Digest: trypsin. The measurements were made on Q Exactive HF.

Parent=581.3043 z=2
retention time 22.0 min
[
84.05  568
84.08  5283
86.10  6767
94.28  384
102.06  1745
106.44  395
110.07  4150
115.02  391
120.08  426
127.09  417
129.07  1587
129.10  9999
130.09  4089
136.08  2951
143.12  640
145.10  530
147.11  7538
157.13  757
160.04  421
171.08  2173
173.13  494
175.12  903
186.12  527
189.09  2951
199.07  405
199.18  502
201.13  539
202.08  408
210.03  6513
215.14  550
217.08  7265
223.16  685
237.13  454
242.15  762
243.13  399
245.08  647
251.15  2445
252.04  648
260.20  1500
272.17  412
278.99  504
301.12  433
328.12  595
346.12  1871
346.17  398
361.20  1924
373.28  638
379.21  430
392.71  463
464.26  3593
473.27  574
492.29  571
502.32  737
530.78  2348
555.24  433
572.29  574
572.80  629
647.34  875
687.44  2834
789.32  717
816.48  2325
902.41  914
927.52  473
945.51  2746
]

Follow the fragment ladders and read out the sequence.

Precursor m/z 581.3043 at 2+ works out to 1160.594 Da neutral mass.

Series: y; read from: C-terminus; start: water plus a proton (19.018):
y1 147.11: +128.09 = K
y2 260.20: +113.09 = L/I
y3 373.28: +113.08 = L/I
y4 502.32: +129.04 = E
y6 687.44: +185.12 = tentatively G + K, order unknown
y7 816.48: +129.04 = E
y8 945.51: +129.03 = E
From: last y ion; to: whole peptide (MH+); difference: 216.09 = tentatively D + T, or E + S, order unknown

In the b series, reading runs from the N-terminus and begins at a proton (1.007):
b2 217.08: +216.07 = tentatively D + T, or E + S, order unknown
b3 346.12: +129.04 = E
b(n) 789.32: +443.20 = a gap (residues unknown)
b(n) 902.41: +113.09 = L/I
Subtract the last b ion from the whole peptide (MH+, less water): 241.18 = tentatively K + L/I, order unknown

Together the steps give [216.07]EE[185.12]ELLK, with each open stretch written as its mass. I and L are not distinguished.

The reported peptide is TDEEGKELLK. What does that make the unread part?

Gap 216.07 -> TD (216.075)
Gap 185.12 -> GK (185.116)
The peptide's calculated mass is 1160.592 Da.

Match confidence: very strong
Fragment ions:
84.05,E-H2O immonium
84.08,K-NH3 immonium
86.10,L/I immonium
102.06,E immonium
129.10,y1-H2O
130.09,y1-NH3
147.11,y1
186.12,GK internal
189.09,a2
199.07,b2-H2O
215.14,EL-CO internal
217.08,b2
243.13,EL internal
245.08,DE internal
260.20,y2
328.12,b3-H2O
346.12,b3
373.28,y3
464.26,y8-H2O++
473.27,y8++
502.32,y4
530.78,y9++
572.29,precursor-H2O++
572.80,precursor-NH3++
687.44,y6
789.32,b7
816.48,y7
902.41,b8
927.52,y8-H2O
945.51,y8